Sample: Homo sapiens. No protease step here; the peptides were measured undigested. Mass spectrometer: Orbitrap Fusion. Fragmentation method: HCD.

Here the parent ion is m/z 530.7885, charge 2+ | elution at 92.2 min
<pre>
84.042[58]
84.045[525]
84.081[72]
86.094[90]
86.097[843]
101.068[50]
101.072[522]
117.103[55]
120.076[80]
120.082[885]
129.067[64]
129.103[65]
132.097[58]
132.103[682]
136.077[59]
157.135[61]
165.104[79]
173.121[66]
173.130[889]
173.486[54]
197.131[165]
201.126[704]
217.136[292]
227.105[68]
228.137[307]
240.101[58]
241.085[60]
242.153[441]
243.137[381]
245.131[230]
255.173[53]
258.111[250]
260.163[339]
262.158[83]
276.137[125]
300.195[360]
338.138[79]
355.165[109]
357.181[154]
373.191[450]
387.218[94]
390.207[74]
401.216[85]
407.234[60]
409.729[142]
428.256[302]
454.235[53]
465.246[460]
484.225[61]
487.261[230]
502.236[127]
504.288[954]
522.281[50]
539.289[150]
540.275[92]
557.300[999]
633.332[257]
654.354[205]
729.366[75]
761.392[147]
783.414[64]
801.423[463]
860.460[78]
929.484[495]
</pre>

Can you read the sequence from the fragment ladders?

For precursor m/z 530.7885 and charge 2+: neutral mass 1059.562 Da.

We read the y series from the C-terminus, starting from water plus a proton (19.018):
y1 132.103: +113.085 = L/I
y2 260.163: +128.060 = Q
y3 407.234: +147.071 = F
y4 504.288: +97.054 = P
y5 633.332: +129.044 = E
y6 761.392: +128.060 = Q
y7 860.460: +99.068 = V
The gap from the last y ion to the whole peptide (MH+) is 200.11, which corresponds to a mass that would fit L/I + S, or T + V

b ladder (N-terminus first), start = proton (1.007):
b2 201.126: +200.119 = a mass that would fit L/I + S, or T + V
b3 300.195: +99.069 = V
b4 428.256: +128.061 = Q
b5 557.300: +129.044 = E
b6 654.354: +97.054 = P
b7 801.423: +147.069 = F
b8 929.484: +128.061 = Q
Going from the last b ion to the whole peptide (MH+ minus water): 113.08 = L/I

Together the steps give (200.119 Da)VQEPFQL, with each open stretch written as its mass. L = Leu or Ile.

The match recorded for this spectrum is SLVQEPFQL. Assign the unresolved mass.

200.119: SL, 200.116 by calculation
Whole peptide: calculated 1059.560 Da, measured 1059.562.

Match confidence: high, 99%
Fragment matches:
| m/z | ion |
|---|---|
| 557.300 | b5 |
| 504.288 | y4 |
| 173.130 | a2 |
| 120.082 | Imm-F |
| 86.097 | Imm-L/I |
| 201.126 | b2 |
| 132.103 | y1 |
| 84.045 | Imm-E-H2O |
| 101.072 | Imm-Q |
| 929.484 | b8 |
| 801.423 | b7 |
| 373.191 | int PFQ |
| 242.153 | y2-H2O |
| 243.137 | y2-NH3 |
| 300.195 | b3 |
| 260.163 | y2 |
| 228.137 | int VQ |
| 428.256 | b4 |
| 217.136 | int PF-CO |
| 633.332 | y5 |
| 258.111 | int QE |
| 487.261 | y4-NH3 |
| 245.131 | int PF |
| 654.354 | b6 |
| 357.181 | int VQE |
| 539.289 | b5-H2O |
| 761.392 | y6 |
| 502.236 | int QEPF |
| 276.137 | int FQ |
| 355.165 | int QEP |
| 540.275 | b5-NH3 |
| 860.460 | y7 |
| 390.207 | y3-NH3 |
| 227.105 | int EP |
| 783.414 | b7-H2O |
| 407.234 | y3 |
| 240.101 | int QE-H2O |
| 454.235 | int VQEP |
| 522.281 | precursor-NH3++ |